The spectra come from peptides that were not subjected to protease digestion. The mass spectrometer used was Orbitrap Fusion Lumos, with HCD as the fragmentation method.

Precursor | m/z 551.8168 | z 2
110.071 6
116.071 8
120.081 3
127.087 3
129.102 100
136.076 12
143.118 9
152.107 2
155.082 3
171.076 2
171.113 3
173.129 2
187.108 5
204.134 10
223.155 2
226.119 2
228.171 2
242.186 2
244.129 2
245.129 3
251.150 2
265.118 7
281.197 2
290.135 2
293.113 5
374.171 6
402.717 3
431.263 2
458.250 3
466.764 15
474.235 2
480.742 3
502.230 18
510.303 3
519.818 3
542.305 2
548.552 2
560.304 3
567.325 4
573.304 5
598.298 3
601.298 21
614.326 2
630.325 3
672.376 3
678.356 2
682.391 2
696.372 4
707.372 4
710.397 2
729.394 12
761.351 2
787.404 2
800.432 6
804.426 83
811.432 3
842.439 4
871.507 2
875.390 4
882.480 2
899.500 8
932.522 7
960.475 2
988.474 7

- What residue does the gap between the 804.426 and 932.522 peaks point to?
  The distance between the peaks is 128.096, which fits the residue mass of lysine (K), 128.095.

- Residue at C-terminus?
  Glycine (G).

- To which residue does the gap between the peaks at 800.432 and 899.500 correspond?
  The residue matching the gap of 99.068 is valine (V), residue mass 99.068.

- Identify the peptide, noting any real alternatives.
  1. GLKPFEQVKG	very high, 99%

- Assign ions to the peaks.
  204.134 is y2 +KG, 431.263 is y4 +QV, 560.304 is y5 +E, 707.372 is y6 +F, 804.426 is y7 +P, 402.717 is y7++, 932.522 is y8 +K, 466.764 is y8++, 171.113 is b2 +GL, 672.376 is b6, 800.432 is b7 +Q, 899.500 is b8 +V, 187.108 is y2-NH3, 787.404 is y7-NH3, 458.250 is y8-NH3++, 281.197 is b3-H2O, 882.480 is b8-NH3, 143.118 is a2, 871.507 is a8, 374.171 is internal PFE, 502.230 is internal PFEQ, 601.298 is internal PFEQV, 729.394 is internal PFEQVK, 120.081 is F immonium

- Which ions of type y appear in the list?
  y2, y4, y5, y6, y7 and y8.

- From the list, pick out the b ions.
  b2, b6, b7 and b8.